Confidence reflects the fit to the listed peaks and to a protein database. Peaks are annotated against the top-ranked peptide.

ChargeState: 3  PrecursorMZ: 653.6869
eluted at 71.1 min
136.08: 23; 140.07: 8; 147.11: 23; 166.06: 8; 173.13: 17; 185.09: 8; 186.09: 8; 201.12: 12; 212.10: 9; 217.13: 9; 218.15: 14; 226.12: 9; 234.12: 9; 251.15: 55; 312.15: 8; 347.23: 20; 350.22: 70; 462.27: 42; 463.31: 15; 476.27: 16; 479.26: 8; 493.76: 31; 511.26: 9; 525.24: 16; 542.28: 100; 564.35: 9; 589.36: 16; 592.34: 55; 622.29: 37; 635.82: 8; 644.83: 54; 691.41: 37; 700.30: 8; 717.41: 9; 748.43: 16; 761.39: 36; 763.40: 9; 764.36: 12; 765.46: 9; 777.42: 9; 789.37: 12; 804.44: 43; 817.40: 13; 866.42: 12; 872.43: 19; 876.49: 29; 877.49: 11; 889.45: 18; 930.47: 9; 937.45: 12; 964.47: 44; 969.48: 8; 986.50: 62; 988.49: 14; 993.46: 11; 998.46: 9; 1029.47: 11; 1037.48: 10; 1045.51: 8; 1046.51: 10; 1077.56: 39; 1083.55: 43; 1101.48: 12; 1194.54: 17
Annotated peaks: y(1) +K (147.11) | y(2) +A (218.15) | y(4) +PF (462.27) | y(7) +GNQ (761.39) | y(8) +Q (889.45) | y(9) +P (986.50) | y(9)(2+) (493.76) | y(10) +P (1083.55) | y(10)(2+) (542.28) | b(2) +LH (251.15) | b(3) +V (350.22) | b(4) +I (463.31) | b(5) +E (592.34) | b(6) +V (691.41) | b(7) +G (748.43) | b(8) +Q (876.49) | y(2)-17 (201.12) | y(8)-17 (872.43) | y(9)-17 (969.48) | a(5) (564.35) | internal GQ (186.09) | internal QP (226.12) | internal HVIE (479.26) | internal PQGNQ (525.24) | internal PPQGNQ (622.29)
Possible sequences:
* LHVIEVGQPPQGNQPFAK: confident, 99%
Mods: none | Formula: C89H139N25O25 | Theoretical neutral mass: 1958.0374 Da | Intensity explained: 57% | Bond coverage: 13 of 17

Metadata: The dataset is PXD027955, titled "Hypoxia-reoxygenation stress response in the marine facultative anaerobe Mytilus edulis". The material is from Mytilus edulis. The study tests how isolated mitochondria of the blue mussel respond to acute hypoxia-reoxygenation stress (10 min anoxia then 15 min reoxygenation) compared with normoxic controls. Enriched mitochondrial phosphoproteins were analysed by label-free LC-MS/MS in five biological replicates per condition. The sample: material: digestive gland mitochondria; extract: phosphoprotein enrichment; treatment: normoxic control. enzyme=trypsin. Mass spectrometer used: Q Exactive.